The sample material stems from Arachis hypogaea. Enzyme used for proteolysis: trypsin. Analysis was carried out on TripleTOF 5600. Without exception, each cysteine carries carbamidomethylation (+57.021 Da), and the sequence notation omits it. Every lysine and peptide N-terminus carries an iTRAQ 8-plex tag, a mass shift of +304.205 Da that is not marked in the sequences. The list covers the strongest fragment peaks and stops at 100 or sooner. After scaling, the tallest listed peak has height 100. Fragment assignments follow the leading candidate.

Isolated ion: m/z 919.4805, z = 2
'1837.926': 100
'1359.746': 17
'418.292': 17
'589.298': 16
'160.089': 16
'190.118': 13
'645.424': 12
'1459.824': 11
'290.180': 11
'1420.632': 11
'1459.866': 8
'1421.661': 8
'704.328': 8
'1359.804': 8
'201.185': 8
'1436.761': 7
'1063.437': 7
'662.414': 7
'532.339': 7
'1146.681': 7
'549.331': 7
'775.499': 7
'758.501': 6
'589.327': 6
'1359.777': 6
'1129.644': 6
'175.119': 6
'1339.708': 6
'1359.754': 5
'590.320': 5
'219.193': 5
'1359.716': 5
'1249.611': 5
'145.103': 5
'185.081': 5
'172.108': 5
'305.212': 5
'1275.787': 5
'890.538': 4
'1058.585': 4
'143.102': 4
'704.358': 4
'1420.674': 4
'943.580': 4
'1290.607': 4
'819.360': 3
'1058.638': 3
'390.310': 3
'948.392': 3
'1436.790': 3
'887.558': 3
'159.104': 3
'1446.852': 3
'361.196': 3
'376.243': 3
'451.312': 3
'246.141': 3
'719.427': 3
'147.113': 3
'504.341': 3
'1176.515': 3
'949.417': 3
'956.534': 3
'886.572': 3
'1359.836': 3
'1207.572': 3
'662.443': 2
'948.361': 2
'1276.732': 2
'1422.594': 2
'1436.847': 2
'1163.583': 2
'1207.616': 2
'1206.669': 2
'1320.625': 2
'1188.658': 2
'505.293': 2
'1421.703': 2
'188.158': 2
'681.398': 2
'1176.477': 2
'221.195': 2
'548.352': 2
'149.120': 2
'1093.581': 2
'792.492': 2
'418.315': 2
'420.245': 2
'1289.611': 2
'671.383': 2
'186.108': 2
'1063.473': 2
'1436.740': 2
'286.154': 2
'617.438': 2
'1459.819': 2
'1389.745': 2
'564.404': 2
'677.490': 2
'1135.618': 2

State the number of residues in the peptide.
Number of residues: 14.

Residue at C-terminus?
Arginine, i.e. R.

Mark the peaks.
[(175.12, "y1 +R"), (589.30, "y6"), (704.33, "y7 +D"), (819.36, "y8 +D"), (948.39, "y9 +E"), (1063.44, "y10 +D"), (1176.52, "y11 +I"), (1289.61, "y12 +L"), (1420.63, "y13 +M"), (418.29, "b1 +I"), (549.33, "b2 +M"), (662.41, "b3 +L"), (775.50, "b4 +I"), (890.54, "b5 +D"), (1249.61, "b8 +EDD"), (286.15, "y2-NH3"), (1837.93, "precursor"), (305.21, "tag ion")]

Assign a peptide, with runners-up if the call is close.
IMLIDEDDGTGAQR (0.99)

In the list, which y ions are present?
y1, y6, y7, y8, y9, y10, y11, y12 and y13.

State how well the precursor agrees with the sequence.
That is an error of +14.7 ppm, since the calculated m/z is 919.4670.